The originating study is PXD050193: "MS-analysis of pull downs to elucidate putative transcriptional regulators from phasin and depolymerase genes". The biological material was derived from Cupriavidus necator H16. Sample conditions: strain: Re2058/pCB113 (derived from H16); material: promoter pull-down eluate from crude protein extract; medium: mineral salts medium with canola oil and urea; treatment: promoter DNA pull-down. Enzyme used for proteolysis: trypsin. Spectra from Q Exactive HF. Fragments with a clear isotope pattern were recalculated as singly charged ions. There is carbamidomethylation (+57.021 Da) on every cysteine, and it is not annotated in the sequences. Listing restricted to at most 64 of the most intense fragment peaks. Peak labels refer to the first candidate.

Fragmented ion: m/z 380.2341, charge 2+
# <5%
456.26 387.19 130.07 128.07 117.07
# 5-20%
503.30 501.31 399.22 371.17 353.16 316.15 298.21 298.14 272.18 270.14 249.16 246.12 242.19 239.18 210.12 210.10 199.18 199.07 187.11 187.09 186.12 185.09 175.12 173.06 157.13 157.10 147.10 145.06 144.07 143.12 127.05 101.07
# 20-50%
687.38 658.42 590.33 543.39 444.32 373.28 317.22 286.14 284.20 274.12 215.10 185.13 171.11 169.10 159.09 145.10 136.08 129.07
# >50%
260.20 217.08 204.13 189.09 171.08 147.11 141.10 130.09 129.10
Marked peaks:
- y1-H2O, 129.10
- y1-NH3, 130.09
- y1, 147.11
- a2, 189.09
- b2-H2O, 199.07
- b2, 217.08
- y2-H2O, 242.19
- y2, 260.20
- int. VAL, 284.20
- int. DVA, 286.14
- b3-H2O, 298.14
- int. ALL, 298.21
- b3, 316.15
- y3, 373.28
- b4, 387.19
- int. DVAL, 399.22
- y4, 444.32
- y5, 543.39
- y6, 658.42
Best hit: TDVALLK
Posterior probability: 0.99
Modifications: none; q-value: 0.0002; Protein: Probable periplasmic serine endoprotease DegP-like (H16_A2560, Q0K8M8); Protein positions: 156-162; Stretches of unproven order: none